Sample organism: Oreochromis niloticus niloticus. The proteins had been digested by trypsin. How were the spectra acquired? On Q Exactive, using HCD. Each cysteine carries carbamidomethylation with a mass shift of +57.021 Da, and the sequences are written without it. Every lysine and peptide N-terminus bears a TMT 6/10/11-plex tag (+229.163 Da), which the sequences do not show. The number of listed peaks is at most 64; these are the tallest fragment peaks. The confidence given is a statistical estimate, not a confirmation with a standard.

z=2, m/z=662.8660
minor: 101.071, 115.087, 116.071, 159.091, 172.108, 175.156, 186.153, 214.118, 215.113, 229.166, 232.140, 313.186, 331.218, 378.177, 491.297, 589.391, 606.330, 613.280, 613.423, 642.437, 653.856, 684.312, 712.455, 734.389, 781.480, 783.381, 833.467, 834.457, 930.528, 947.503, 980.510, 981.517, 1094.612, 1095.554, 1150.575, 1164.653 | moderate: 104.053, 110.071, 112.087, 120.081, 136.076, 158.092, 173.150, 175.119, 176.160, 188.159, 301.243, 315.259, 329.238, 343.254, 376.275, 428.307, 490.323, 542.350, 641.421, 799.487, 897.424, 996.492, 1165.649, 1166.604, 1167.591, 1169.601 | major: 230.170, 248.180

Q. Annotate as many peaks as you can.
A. y1 = 175.12 | y2 = 232.14 | y5 = 613.28 | y6 = 684.31 | y7 = 783.38 | y8 = 897.42 | y9 = 996.49 | b1 = 329.24 | b2 = 428.31 | b3 = 542.35 | b4 = 641.42 | b5 = 712.46 | b6 = 799.49 | b7 = 930.53 | y1-NH3 = 158.09 | y2-NH3 = 215.11 | y3-NH3 = 378.18 | b6-H2O = 781.48 | a1 = 301.24 | a4 = 613.42 | precursor-H2O 2+ = 653.86 | internal VNV = 313.19 | imm M = 104.05 | imm R-NH3 = 112.09 | imm Y = 136.08 | cleaved tag = 230.17

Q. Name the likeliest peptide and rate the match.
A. VVNVASMYGR [99%]
Looks chimeric with: LFVQDDK, 2+, precursor 661.89. Ions: y1 = 376.28 | b2 = 490.32 | b3 = 589.39 | y3 = 606.33 | y4 = 734.39 | b6 = 947.50